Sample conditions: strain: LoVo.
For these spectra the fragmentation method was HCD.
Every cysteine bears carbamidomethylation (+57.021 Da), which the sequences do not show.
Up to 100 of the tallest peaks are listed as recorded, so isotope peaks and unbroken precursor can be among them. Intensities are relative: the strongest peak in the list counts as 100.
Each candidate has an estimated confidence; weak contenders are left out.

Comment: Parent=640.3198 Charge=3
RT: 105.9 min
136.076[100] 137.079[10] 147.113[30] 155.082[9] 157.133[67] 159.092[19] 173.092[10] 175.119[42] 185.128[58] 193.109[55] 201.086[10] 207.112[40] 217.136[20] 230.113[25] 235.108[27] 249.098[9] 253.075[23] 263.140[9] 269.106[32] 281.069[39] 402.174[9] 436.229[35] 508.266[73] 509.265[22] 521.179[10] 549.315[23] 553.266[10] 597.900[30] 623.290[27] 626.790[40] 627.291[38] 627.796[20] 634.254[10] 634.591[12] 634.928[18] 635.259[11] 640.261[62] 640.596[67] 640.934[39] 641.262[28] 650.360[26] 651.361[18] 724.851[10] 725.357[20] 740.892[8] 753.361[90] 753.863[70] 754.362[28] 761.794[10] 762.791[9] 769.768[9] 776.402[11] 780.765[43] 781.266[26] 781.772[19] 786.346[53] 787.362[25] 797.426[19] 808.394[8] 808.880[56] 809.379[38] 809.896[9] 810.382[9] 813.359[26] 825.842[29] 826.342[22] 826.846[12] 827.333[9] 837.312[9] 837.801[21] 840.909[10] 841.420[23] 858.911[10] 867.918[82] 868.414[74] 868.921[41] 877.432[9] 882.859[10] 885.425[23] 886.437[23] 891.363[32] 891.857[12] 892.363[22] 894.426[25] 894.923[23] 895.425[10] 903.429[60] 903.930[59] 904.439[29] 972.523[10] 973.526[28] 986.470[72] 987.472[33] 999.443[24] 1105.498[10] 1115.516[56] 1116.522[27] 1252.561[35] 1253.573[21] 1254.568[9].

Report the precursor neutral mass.
1917.938 Da, calculated as (m/z − 1.00728) × 3.

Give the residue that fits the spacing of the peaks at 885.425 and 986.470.
The residue mass of threonine (T) is 101.048, which matches the gap of 101.045.

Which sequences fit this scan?
IATQGPVHETVYDFWR, near certain

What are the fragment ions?
136.08 [immonium Y], 753.36 [y12++], 867.92 [y14++], 868.41 [y14++ 13C], 508.27 [y3], 986.47 [y7], 753.86 [y12++ 13C], 157.13 [a2], 903.43 [y15++], 903.93 [y15++ 13C], 185.13 [b2], 1115.52 [y8], 808.88 [y13-NH3++], 786.35 [y5], 175.12 [y1], 868.92 [y14++ 13C2], 626.79 [y9++], 627.29 [y9++ 13C], 809.38 [y13-NH3++ 13C], 1252.56 [y9], 987.47 [y7 13C], 904.44 [y15++ 13C2], 754.36 [y12++ 13C2], 1116.52 [y8 13C], 623.29 [y4], 894.43 [y15-H2O++], 230.11 [int. TQ], 885.43 [y6], 894.92 [y15-H2O++ 13C], 509.27 [y3 13C], 1253.57 [y9 13C], 627.80 [y9++ 13C2], 159.09 [immonium W], 858.91 [y14-H2O++], 724.85 [y11++], 895.43 [y15-H2O++ 13C2], 137.08 [immonium Y 13C], 173.09 [int. AT], 263.14 [int. VY], 1254.57 [y9 13C2], 155.08 [int. GP], 808.39 [y13-H2O++]